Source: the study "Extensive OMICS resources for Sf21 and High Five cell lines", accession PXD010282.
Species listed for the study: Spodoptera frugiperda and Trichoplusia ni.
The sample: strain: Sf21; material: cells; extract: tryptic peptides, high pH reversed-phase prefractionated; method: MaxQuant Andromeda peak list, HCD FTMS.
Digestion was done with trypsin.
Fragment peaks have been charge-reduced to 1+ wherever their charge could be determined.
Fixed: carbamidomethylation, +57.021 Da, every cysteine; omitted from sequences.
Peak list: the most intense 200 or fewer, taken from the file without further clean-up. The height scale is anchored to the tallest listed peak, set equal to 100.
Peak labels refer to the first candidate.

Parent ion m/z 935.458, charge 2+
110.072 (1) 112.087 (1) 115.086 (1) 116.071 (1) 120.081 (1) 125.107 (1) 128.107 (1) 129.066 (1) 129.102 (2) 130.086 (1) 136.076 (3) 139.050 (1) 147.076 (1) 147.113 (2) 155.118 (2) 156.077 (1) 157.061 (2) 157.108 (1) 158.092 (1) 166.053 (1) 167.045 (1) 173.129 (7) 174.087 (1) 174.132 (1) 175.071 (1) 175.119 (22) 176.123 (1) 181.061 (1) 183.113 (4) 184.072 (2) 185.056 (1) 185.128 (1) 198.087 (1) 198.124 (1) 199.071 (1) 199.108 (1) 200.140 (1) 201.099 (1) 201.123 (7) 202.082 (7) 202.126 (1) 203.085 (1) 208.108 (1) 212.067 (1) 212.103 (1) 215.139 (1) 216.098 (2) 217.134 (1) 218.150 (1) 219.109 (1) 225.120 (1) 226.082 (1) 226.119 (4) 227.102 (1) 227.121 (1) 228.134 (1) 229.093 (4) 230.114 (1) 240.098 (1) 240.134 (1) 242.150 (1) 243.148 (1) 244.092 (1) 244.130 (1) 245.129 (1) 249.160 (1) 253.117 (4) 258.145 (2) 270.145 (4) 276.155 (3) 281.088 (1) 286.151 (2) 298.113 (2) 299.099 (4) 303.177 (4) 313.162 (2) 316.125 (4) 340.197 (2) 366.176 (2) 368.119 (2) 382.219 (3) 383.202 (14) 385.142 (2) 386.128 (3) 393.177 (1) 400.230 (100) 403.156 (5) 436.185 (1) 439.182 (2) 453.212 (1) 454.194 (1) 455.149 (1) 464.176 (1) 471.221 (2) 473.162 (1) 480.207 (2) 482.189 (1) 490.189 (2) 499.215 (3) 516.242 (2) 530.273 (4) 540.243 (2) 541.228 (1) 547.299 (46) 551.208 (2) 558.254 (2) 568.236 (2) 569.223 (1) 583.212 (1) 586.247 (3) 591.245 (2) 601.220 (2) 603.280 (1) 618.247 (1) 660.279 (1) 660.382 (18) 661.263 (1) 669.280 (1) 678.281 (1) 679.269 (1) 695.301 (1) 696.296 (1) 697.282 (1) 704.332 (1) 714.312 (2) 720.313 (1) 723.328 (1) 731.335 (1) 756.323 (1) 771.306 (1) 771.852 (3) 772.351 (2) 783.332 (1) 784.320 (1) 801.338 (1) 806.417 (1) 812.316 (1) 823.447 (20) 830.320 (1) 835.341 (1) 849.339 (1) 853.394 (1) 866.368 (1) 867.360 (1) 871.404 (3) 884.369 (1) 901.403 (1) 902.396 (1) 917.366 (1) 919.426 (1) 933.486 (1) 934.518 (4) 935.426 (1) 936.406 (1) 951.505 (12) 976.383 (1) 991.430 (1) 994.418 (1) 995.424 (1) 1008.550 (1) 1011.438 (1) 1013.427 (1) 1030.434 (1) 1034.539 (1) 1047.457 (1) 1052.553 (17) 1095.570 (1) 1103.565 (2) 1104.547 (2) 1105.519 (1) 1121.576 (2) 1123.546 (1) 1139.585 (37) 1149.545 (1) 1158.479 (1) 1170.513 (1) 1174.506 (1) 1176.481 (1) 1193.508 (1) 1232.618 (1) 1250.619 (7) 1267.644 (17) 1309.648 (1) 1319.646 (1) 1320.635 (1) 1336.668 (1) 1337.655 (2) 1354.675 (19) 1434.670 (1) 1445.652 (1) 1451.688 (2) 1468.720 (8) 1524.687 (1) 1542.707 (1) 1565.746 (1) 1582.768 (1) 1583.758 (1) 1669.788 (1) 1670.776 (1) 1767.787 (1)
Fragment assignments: [(112.087, "immonium R-NH3"), (120.081, "immonium F"), (136.076, "immonium Y"), (147.076, "int. SS-CO"), (157.061, "int. SS-H2O"), (157.108, "y1-H2O"), (158.092, "y1-NH3"), (173.129, "a2"), (174.087, "int. SN-CO"), (174.132, "a2 iso1"), (175.071, "int. SS"), (175.119, "y1"), (176.123, "y1 iso1"), (183.113, "b2-H2O"), (184.072, "int. SN-H2O"), (198.087, "int. SQ-H2O"), (198.124, "int. PQ-CO"), (201.099, "int. NN-CO"), (201.123, "b2"), (202.082, "int. SN"), (202.126, "b2 iso1"), (203.085, "int. SN iso1"), (212.103, "int. TQ-H2O"), (216.098, "int. SQ"), (217.134, "int. FP-CO"), (226.119, "int. PQ"), (227.121, "int. PQ iso1"), (229.093, "int. NN"), (230.114, "int. TQ"), (245.129, "int. FP"), (270.145, "b3-H2O"), (286.151, "y2-NH3"), (298.113, "int. SNN-H2O"), (303.177, "y2"), (316.125, "int. SNN"), (382.219, "y3-H2O"), (383.202, "y3-NH3"), (393.177, "int. TQY"), (400.230, "y3"), (403.156, "int. SSNN"), (480.207, "int. STQY"), (499.215, "b5-NH3"), (516.242, "b5"), (530.273, "y4-NH3"), (547.299, "y4"), (586.247, "b6-NH3"), (603.280, "b6"), (660.382, "y5"), (714.312, "b7-NH3"), (731.335, "b7"), (801.338, "b8-NH3"), (806.417, "y6-NH3"), (823.447, "y6"), (901.403, "b9-H2O"), (951.505, "y7"), (1034.539, "y8-H2O"), (1052.553, "y8"), (1121.576, "y9-H2O"), (1139.585, "y9"), (1193.508, "b11-NH3"), (1250.619, "y10-NH3"), (1267.644, "y10"), (1336.668, "y11-H2O"), (1337.655, "y11-NH3"), (1354.675, "y11"), (1451.688, "y12-NH3"), (1468.720, "y12"), (1565.746, "y13-NH3"), (1582.768, "y13"), (1583.758, "y13 iso1"), (1669.788, "y14")]
Rank 1: LSSNNSQSTQYLFPQR
Estimated confidence: near certain
Molecular formula: C80H124N24O28; Share of listed intensity explained: 77%; Backbone bonds with an ion: 14 of 15; Measured neutral mass: 1868.901 Da